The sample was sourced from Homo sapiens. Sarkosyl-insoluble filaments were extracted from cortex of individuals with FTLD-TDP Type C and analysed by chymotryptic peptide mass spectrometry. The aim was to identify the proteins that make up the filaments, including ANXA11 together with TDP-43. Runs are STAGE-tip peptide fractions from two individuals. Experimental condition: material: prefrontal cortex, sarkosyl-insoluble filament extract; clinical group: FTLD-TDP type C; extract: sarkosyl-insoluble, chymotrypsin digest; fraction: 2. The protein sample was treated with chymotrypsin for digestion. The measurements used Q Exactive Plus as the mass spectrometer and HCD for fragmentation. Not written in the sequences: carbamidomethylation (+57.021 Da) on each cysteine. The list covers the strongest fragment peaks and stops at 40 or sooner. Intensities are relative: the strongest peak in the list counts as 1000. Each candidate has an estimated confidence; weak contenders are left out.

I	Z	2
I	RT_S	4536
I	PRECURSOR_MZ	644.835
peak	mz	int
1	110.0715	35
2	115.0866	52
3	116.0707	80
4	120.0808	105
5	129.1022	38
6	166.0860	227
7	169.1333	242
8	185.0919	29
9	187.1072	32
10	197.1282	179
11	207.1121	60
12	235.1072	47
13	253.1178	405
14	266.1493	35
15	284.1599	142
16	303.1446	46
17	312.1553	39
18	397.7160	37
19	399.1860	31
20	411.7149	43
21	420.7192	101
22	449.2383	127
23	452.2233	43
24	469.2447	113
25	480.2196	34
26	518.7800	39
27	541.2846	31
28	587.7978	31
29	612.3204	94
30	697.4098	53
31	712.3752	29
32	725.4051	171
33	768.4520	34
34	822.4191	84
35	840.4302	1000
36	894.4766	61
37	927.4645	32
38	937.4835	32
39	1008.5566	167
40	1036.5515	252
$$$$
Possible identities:
* GAGRAGAALDPVSF: 99%
Modifications: none | Molecular formula: C56H89N17O18 | Calculated mass: 1287.6571 Da | Bonds covered: 7 of 13 | Protein: Synaptogyrin-3 (SYNGR3, O43761) | Position in protein: 7-20 | Organism: Homo sapiens | Precursor neutral mass: 1287.655 Da | Residues whose order the peaks leave open: G1-A7
Interpreted peaks: {"b10": 840.4302, "y2": 253.1178, "b12": 1036.5515, "int(PV-CO)": 169.1333, "y1": 166.0860, "int(PV)": 197.1282, "b9": 725.4051, "a12": 1008.5566, "int(PVS)": 284.1599, "y4": 449.2383, "b11^2+": 469.2447, "immonium F": 120.0808, "b10^2+": 420.7192, "b8": 612.3204, "b10-H2O": 822.4191, "a9": 697.4098, "y2-H2O": 235.1072, "b10-H2O^2+": 411.7149, "int(DPV)": 312.1553, "b12^2+": 518.7800, "int(PVS-H2O)": 266.1493, "b11": 937.4835, "int(VS)": 187.1072, "int(DPVS)": 399.1860, "b7": 541.2846}